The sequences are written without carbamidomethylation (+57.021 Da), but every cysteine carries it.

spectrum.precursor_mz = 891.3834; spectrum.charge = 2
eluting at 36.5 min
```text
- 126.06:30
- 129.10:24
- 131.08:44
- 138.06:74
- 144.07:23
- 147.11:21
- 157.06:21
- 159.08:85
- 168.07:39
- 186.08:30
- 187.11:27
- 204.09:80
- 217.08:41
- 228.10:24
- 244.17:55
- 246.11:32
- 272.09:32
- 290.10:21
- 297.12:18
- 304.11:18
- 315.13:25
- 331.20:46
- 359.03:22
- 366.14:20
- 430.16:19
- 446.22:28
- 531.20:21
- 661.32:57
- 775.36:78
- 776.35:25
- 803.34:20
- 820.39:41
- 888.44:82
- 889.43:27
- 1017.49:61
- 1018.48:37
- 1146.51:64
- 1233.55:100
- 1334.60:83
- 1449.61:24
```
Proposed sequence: SASSDTSEELNSQDSPK
Match confidence: secure
Runners-up: none
Share of listed intensity explained: 68%
Source protein: Na(+)/H(+) exchange regulatory cofactor NHE-RF1 (Nherf1, P70441)
Position in protein: 283-299
Protein's organism: Mus musculus
Order taken from the database: S1-A2, S12-Q13
Fragment matches: y1-H2O 129.10, a2 131.08, y1 147.11, b2 159.08, internal DT 217.08, b3-H2O 228.10, y2 244.17, b3 246.11, internal SSD-H2O 272.09, internal SSD 290.10, internal SDT 304.11, b4-H2O 315.13, y3 331.20, b5-H2O 430.16, y4 446.22, b6-H2O 531.20, y6 661.32, y7 775.36, y15-H2O^2 803.34, y8 888.44, y9 1017.49, y10 1146.51, y11 1233.55, y12 1334.60, y13 1449.61

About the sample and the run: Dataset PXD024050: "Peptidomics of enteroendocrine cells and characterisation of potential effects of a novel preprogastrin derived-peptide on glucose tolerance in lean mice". The sample originates from Mus musculus. Enzyme field: none; sample not digested. MS used: Q Exactive.